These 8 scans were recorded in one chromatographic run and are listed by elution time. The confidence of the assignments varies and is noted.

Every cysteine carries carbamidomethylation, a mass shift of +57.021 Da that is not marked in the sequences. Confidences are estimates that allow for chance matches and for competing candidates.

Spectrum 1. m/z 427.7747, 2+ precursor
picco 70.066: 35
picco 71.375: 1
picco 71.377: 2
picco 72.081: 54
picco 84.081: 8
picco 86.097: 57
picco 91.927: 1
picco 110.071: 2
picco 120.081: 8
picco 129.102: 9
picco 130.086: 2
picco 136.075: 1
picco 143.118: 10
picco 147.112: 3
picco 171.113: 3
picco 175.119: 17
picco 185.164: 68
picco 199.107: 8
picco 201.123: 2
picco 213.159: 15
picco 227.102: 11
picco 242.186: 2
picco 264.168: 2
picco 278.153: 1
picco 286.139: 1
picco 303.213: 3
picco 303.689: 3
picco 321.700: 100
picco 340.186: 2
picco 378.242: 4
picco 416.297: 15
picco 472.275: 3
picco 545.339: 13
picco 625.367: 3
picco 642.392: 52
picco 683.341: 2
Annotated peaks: 175.119 (y1), 303.213 (y2), 416.297 (y3), 545.339 (y4), 642.392 (y5), 321.700 (y5++), 378.242 (y6++), 213.159 (b2), 264.168 (y4-H2O++), 625.367 (y5-NH3), 185.164 (a2), 199.107 (int(PE-CO)), 227.102 (int(PE)), 242.186 (int(LK)), 340.186 (int(LPE)), 70.066 (imm(P)), 72.081 (imm(V)), 84.081 (imm(K-NH3)), 86.097 (imm(L/I))
Peptide: VLPELKR
Match probability: 95%

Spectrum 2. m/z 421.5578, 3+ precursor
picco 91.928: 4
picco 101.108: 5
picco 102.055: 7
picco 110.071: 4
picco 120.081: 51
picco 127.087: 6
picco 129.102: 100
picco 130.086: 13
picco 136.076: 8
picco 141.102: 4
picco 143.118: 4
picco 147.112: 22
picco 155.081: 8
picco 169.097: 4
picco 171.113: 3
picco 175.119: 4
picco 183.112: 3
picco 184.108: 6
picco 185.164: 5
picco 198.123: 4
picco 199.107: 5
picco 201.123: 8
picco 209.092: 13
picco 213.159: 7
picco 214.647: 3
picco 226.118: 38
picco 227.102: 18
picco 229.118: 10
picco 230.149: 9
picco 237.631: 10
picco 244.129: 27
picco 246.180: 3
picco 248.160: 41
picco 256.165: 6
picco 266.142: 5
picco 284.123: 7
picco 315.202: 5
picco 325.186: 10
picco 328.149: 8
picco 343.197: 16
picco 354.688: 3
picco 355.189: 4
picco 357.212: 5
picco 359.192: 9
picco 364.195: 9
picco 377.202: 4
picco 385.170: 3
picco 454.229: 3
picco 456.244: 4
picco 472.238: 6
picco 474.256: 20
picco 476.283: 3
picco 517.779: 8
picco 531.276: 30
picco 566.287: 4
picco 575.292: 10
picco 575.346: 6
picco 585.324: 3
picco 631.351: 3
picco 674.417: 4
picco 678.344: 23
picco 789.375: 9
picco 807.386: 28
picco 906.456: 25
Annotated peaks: -
Peptide: unidentified

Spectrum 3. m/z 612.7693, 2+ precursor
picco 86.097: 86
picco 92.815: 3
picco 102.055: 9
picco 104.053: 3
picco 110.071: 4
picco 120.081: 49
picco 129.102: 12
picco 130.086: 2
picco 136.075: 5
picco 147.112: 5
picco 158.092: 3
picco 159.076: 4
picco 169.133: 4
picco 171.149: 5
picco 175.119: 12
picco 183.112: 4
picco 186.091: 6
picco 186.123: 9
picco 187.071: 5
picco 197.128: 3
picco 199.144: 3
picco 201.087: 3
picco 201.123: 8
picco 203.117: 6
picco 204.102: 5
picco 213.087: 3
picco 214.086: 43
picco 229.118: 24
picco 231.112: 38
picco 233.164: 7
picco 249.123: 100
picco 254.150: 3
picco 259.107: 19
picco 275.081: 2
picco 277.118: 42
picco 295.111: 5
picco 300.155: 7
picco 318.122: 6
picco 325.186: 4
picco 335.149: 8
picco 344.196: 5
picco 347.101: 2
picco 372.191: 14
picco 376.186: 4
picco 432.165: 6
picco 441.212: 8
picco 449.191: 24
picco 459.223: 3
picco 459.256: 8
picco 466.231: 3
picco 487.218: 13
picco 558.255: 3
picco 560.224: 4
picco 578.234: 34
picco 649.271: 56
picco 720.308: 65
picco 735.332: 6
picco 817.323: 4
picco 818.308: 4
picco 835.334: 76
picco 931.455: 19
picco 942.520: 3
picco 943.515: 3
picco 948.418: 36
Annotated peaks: 175.119 (y1), 335.149 (y2), 449.191 (y3), 578.234 (y4), 649.271 (y5), 720.308 (y6), 835.334 (y7), 948.418 (y8), 277.118 (b2), 158.092 (y1-NH3), 318.122 (y2-NH3), 432.165 (y3-NH3), 560.224 (y4-H2O), 817.323 (y7-H2O), 818.308 (y7-NH3), 259.107 (b2-H2O), 372.191 (b3-H2O), 487.218 (b4-H2O), 558.255 (b5-H2O), 102.055 (a1), 249.123 (a2), 159.076 (int(DA-CO)), 187.071 (int(DA)), 201.087 (int(AE)), 201.123 (int(LD-CO)), 229.118 (int(LD)), 275.081 (int(NC)), 300.155 (int(LDA)), 376.186 (int(FLD)), 86.097 (imm(L/I)), 120.081 (imm(F))
Peptide: EFLDAAENCR
Match probability: 99%

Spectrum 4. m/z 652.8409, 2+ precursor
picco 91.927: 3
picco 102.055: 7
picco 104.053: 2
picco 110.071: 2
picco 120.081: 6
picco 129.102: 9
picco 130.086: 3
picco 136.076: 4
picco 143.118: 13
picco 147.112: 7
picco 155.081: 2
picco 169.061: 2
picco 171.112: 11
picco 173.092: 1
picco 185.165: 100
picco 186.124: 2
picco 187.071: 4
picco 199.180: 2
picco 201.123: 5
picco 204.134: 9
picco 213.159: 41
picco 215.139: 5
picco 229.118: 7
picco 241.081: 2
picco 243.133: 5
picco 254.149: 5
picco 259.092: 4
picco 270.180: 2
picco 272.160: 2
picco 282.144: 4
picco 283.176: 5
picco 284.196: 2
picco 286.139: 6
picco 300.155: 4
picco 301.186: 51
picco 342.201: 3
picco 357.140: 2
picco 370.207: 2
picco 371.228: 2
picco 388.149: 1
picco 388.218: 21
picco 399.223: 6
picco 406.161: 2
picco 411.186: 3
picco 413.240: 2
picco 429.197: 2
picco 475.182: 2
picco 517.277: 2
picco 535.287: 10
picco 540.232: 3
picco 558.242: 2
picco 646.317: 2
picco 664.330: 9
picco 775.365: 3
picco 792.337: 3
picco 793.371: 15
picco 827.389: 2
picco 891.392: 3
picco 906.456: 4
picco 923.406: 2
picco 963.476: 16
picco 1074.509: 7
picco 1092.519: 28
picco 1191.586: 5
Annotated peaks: 147.112 (y1), 204.134 (y2), 301.186 (y3), 388.218 (y4), 535.287 (y5), 664.330 (y6), 793.371 (y7), 906.456 (y8), 963.476 (y9), 1092.519 (y10), 1191.586 (y11), 213.159 (b2), 342.201 (b3), 399.223 (b4), 129.102 (y1-H2O), 130.086 (y1-NH3), 186.124 (y2-H2O), 283.176 (y3-H2O), 370.207 (y4-H2O), 517.277 (y5-H2O), 646.317 (y6-H2O), 775.365 (y7-H2O), 1074.509 (y10-H2O), 185.165 (a2), 371.228 (a4), 143.118 (int(GI-CO)), 155.081 (int(PG)), 169.061 (int(EG-H2O)), 171.112 (int(GI)), 187.071 (int(EG)), 201.123 (int(VE-CO)), 215.139 (int(IE-CO)), 229.118 (int(VE)), 241.081 (int(EE-H2O)), 243.133 (int(IE)), 259.092 (int(EE)), 282.144 (int(EGI-H2O)), 286.139 (int(VEG)), 300.155 (int(EGI)), 388.149 (int(EEF-H2O)), 406.161 (int(EEF)), 429.197 (int(EGIE)), 102.055 (imm(E)), 120.081 (imm(F))
Peptide: IVEGIEEFSPGK
Match probability: 99%

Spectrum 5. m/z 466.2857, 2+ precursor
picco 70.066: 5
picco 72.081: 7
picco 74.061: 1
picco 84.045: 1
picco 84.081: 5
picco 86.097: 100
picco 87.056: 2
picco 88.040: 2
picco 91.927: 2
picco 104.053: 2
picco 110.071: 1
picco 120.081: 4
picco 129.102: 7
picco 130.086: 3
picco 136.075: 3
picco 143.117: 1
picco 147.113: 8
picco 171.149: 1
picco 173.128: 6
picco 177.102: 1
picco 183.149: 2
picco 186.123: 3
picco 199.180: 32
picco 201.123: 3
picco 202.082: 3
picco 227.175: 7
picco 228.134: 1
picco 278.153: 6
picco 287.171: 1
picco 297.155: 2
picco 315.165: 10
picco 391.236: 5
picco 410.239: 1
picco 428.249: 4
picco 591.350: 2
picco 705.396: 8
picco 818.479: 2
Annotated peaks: 147.113 (y1), 278.153 (y2), 391.236 (y3), 591.350 (y5), 705.396 (y6), 818.479 (y7), 227.175 (b2), 428.249 (b4), 129.102 (y1-H2O), 130.086 (y1-NH3), 287.171 (y5-H2O++), 410.239 (b4-H2O), 199.180 (a2), 173.128 (int(SI-CO)), 201.123 (int(SI)), 202.082 (int(NS)), 228.134 (int(LN)), 297.155 (int(LNS-H2O)), 315.165 (int(LNS)), 84.081 (imm(K-NH3)), 86.097 (imm(L/I)), 87.056 (imm(N)), 104.053 (imm(M))
Peptide: LLNSIIMK
Match probability: 99%

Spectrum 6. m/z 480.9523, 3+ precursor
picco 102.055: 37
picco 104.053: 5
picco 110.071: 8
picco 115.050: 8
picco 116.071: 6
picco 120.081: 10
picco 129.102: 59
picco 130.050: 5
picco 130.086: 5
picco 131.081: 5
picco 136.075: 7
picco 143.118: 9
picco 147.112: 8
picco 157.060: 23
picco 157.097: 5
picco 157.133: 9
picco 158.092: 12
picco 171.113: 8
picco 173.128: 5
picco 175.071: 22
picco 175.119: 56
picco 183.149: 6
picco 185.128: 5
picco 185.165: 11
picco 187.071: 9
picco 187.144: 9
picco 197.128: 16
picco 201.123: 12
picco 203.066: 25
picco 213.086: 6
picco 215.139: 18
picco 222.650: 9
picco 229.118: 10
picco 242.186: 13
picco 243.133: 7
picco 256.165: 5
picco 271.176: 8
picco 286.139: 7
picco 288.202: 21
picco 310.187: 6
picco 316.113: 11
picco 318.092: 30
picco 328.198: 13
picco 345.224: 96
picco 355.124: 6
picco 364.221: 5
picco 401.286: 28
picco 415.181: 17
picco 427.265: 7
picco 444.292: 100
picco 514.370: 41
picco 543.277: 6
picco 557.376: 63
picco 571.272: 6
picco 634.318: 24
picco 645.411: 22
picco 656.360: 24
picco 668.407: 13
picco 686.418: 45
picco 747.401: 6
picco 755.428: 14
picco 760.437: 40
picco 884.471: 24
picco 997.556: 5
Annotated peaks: 175.119 (y1), 288.202 (y2), 345.224 (y3), 444.292 (y4), 222.650 (y4++), 557.376 (y5), 686.418 (y6), 242.186 (b2), 656.360 (b6), 755.428 (b7), 884.471 (b8), 997.556 (b9), 158.092 (y1-NH3), 271.176 (y2-NH3), 328.198 (y3-NH3), 427.265 (y4-NH3), 668.407 (y6-H2O), 129.102 (int(VG-CO)), 143.118 (int(GL-CO)), 157.097 (int(VG)), 171.113 (int(GL)), 187.071 (int(GE)), 201.123 (int(EV-CO)), 215.139 (int(EI-CO)), 229.118 (int(EV)), 243.133 (int(EI)), 286.139 (int(VGE)), 316.113 (int(GEE)), 415.181 (int(VGEE)), 102.055 (imm(E))
Peptide: LKVGEEVEIVGLR
Match probability: 98%

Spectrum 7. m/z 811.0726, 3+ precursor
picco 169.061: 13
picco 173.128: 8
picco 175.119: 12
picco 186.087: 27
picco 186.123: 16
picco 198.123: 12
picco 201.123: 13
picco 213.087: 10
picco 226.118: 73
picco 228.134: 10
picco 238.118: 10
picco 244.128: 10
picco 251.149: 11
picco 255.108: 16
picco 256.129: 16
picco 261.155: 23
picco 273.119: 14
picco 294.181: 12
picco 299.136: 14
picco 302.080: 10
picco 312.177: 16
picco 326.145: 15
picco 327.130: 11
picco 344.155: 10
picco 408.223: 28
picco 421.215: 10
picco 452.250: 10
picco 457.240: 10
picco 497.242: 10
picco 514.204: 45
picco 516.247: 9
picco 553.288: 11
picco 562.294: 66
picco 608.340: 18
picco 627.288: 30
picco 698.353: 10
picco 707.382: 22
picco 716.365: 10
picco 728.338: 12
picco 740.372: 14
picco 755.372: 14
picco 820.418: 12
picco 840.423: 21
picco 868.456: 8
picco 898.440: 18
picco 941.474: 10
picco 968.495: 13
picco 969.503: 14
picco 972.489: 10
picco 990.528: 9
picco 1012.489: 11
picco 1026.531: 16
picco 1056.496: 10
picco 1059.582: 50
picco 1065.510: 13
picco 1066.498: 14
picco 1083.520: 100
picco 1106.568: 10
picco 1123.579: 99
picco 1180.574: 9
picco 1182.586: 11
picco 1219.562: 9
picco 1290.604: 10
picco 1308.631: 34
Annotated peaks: 261.155 (y2), 408.223 (y3), 608.340 (y5), 755.372 (y6), 868.456 (y7), 969.503 (y8), 1026.531 (y9), 1123.579 (y10), 562.294 (y10++), 186.087 (b2), 273.119 (b3), 344.155 (b4), 457.240 (b5), 707.382 (b7), 968.495 (b10), 1083.520 (b11), 1180.574 (b12), 1308.631 (b13), 1012.489 (b20++), 244.128 (y2-NH3), 1059.582 (y10-CH4SO), 169.061 (b2-NH3), 255.108 (b3-H2O), 326.145 (b4-H2O), 327.130 (b4-NH3), 1065.510 (b11-H2O), 1066.498 (b11-NH3), 173.128 (int(SI-CO)), 198.123 (int(PQ-CO)), 201.123 (int(SI)), 213.087 (int(DP)), 226.118 (int(PQ)), 238.118 (int(PGT-H2O)), 251.149 (int(LH)), 256.129 (int(PGT)), 516.247 (int(PGTLM(ox)))
Peptide: ANSAILHGGFDPQPGTLM(ox)SIFNK
Match probability: 99%

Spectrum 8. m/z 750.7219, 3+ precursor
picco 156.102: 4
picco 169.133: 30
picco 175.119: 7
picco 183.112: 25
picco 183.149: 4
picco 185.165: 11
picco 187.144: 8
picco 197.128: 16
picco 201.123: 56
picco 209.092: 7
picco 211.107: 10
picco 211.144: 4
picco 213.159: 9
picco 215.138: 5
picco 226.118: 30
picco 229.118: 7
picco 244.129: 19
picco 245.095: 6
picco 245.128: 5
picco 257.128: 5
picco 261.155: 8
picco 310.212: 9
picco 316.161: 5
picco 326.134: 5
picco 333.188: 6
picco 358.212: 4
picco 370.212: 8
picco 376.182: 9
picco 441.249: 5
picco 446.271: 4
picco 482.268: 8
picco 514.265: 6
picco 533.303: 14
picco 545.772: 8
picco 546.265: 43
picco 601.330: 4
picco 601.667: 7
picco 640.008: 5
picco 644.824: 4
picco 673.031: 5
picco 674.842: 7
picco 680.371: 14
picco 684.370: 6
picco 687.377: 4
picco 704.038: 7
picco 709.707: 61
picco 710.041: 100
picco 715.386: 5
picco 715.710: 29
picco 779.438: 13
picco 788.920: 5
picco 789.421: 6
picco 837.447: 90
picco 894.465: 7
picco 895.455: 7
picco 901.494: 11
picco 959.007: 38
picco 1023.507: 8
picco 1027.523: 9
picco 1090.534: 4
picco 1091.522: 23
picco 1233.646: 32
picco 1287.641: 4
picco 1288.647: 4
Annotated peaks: -
Peptide: no confident match

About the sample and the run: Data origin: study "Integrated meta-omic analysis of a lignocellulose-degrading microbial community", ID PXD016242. Experimental condition: organism: SEM1b microbial consortium (Ruminiclostridium thermocellum, Coprothermobacter proteolyticus, Methanothermobacter thermautotrophicus and others); material: cells from culture; medium: spruce cellulose medium; time: 18 h. Proteins were digested with trypsin. Tandem mass spectra were obtained on Q Exactive by means of HCD fragmentation.